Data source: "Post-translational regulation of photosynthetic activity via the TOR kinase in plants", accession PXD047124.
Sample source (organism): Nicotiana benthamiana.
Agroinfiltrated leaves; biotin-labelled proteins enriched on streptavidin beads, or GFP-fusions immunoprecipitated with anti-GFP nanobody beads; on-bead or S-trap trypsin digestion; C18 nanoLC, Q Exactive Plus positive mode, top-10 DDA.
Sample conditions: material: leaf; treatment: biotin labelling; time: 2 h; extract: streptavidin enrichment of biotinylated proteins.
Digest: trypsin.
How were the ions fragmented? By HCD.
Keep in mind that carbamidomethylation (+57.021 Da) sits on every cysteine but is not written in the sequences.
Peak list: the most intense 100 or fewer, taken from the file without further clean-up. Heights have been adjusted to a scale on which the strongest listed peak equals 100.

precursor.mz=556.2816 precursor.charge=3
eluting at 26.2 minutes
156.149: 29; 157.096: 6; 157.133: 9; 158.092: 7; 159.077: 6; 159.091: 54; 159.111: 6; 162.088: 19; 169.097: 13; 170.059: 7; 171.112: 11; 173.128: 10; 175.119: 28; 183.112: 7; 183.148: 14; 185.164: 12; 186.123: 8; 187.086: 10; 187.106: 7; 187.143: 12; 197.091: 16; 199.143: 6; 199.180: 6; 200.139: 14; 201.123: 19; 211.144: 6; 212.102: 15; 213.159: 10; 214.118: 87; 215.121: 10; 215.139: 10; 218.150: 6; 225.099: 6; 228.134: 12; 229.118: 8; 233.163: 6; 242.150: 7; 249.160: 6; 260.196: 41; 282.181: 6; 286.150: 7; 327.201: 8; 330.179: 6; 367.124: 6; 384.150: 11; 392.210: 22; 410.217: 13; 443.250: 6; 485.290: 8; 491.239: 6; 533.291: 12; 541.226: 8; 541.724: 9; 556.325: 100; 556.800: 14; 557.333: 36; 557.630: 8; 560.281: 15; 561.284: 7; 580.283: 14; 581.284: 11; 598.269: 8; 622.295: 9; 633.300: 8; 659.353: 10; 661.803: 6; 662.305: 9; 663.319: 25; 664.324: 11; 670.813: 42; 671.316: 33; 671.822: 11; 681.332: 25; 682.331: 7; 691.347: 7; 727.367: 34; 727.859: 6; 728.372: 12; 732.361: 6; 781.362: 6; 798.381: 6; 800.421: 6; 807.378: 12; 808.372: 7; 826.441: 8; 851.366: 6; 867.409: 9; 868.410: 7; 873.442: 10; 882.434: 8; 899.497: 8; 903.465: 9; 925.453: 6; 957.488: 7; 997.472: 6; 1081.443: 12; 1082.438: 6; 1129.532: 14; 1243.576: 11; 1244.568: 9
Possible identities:
#1 VNLPNGDMVGHTGDIK (prob. 99%)
Modifications: none | Chemical formula: C70H115N21O24S | Theoretical neutral mass: 1665.8145 Da | Intensity explained: 29% | Observed mass: 1665.823 Da
Peak annotations: 260.196 (y2), 533.291 (y5), 727.367 (y7), 826.441 (y8), 957.488 (y9), 1129.532 (y11), 1243.576 (y12), 622.295 (y12(2+)), 670.813 (y13(2+)), 214.118 (b2), 327.201 (b3), 997.472 (b10), 661.803 (y13-H2O(2+)), 662.305 (y13-NH3(2+)), 197.091 (b2-NH3), 186.123 (a2), 384.150 (internal-PNGD), 215.121 (b2 iso1), 671.316 (y13(2+) iso1), 671.822 (y13(2+) iso2), 728.372 (y7 iso1)